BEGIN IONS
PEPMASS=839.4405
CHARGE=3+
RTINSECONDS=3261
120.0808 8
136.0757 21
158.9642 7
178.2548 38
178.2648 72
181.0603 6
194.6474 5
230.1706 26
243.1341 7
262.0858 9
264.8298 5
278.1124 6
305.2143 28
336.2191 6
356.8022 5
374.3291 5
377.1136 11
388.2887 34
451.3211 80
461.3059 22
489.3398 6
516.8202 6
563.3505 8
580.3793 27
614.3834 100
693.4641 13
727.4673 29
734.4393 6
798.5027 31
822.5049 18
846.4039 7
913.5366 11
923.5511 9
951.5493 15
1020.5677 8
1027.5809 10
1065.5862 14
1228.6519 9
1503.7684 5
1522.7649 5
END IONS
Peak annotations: [(451.3211, "y1"), (614.3834, "y2"), (727.4673, "y3"), (798.5027, "y4"), (913.5366, "y5"), (1027.5809, "y6"), (580.3793, "b2"), (693.4641, "b3"), (822.5049, "b4"), (951.5493, "b5"), (1065.5862, "b6"), (1228.6519, "b7"), (563.3505, "b2-NH3"), (923.5511, "a5"), (243.1341, "internal LE"), (262.0858, "internal NM[Oxidation]"), (278.1124, "internal NY"), (377.1136, "internal M[Oxidation]ND"), (120.0808, "F immonium"), (136.0757, "Y immonium"), (305.2143, "whole tag")]
Proposed peptide: FK[TMTpro]LEENYNM[Oxidation]NDALYK[TMTpro], probability 0.99
PTMs: a TMTpro tag on K2, oxidation on M9 and a TMTpro tag on K15
Chemical formula: C101[13C]14H176N22[15N]4O34S
Monoisotopic mass: 2515.2914 Da
Share of listed intensity explained: 63%
Backbone bonds with an ion: 12 of 14
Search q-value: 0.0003
Precursor neutral mass: 2515.300 Da

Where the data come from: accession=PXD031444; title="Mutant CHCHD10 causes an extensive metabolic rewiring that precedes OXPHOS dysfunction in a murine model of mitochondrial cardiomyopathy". The sample analysed here came from Mus musculus. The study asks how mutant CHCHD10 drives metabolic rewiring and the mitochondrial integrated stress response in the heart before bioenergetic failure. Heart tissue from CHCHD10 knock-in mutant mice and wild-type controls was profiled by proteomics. Experimental condition: material: heart. Proteins were proteolysed with trypsin. Instrument: Orbitrap Fusion Lumos, HCD.